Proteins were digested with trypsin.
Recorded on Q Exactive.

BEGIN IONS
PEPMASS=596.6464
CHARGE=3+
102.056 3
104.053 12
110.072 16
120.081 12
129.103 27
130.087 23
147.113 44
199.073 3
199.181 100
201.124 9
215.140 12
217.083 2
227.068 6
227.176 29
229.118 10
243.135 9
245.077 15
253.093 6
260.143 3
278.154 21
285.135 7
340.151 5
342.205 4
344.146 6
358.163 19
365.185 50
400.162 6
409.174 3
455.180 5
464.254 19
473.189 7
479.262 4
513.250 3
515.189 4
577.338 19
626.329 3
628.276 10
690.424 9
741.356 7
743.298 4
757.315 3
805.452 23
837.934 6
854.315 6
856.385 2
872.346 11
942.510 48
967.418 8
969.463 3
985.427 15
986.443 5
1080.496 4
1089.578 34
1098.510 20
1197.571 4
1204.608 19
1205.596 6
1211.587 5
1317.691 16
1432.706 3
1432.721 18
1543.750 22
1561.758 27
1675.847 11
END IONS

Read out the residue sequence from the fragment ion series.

The neutral mass calculated from the precursor m/z 596.6464 and charge 3+ is 1786.917 Da.

y ions, from the C-terminus, starting at water plus a proton (19.018):
y1 147.113: +128.095 = K
y2 278.154: +131.041 = M
y3 365.185: +87.031 = S
y4 464.254: +99.069 = V
y5 577.338: +113.084 = L/I
y6 690.424: +113.086 = L/I
y7 805.452: +115.028 = D
y8 942.510: +137.058 = H
y9 1089.578: +147.068 = F
y10 1204.608: +115.030 = D
y11 1317.691: +113.083 = L/I
y12 1432.721: +115.030 = D
y13 1561.758: +129.037 = E
What is left from the last y ion to MH+: 226.17 = maybe L/I + L/I

The b-ion series, read from the N-terminus, with a start of 1.007 (one proton):
b2 227.176: +226.169 = maybe L/I + L/I
b? 1098.510: +871.334 = a gap (residues unknown)
b? 1211.587: +113.077 = L/I

Sequence with mass gaps: [gap 226.169]EDLDFHDLLVSMK. Leu and Ile weigh the same, so both are written L.

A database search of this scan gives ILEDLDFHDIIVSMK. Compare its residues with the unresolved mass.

226.169: IL, 226.168 by calculation
The whole peptide comes to 1786.918 Da, against 1786.917 measured.

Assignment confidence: firm, 99%
Annotation: 199.181 [a(2)], 365.185 [y(3)], 942.510 [y(8)], 147.113 [y(1)], 1089.578 [y(9)], 227.176 [b(2)], 1561.758 [y(13)], 129.103 [y(1)-H2O], 130.087 [y(1)-NH3], 805.452 [y(7)], 1543.750 [y(13)-H2O], 278.154 [y(2)], 1098.510 [b(9)], 1204.608 [y(10)], 358.163 [int LED], 464.254 [y(4)], 577.338 [y(5)], 1432.721 [y(12)], 110.072 [H immonium], 1317.691 [y(11)], 245.077 [int ED], 104.053 [M immonium], 120.081 [F immonium], 215.140 [int LE-CO], 229.118 [int DL], 201.124 [int DL-CO], 243.135 [int LE], 690.424 [y(6)], 473.189 [int EDLD], 285.135 [int FH], 344.146 [int DLD], 227.068 [int ED-H2O], 253.093 [int HD], 837.934 [y(14)²⁺], 400.162 [int DFH], 340.151 [int LED-H2O], 1211.587 [b(10)], 479.262 [int HDII], 1080.496 [b(9)-H2O], 342.205 [int DII], 515.189 [int DFHD], 260.143 [y(2)-H2O], 513.250 [int LDFH], 102.056 [E immonium], 217.083 [int ED-CO]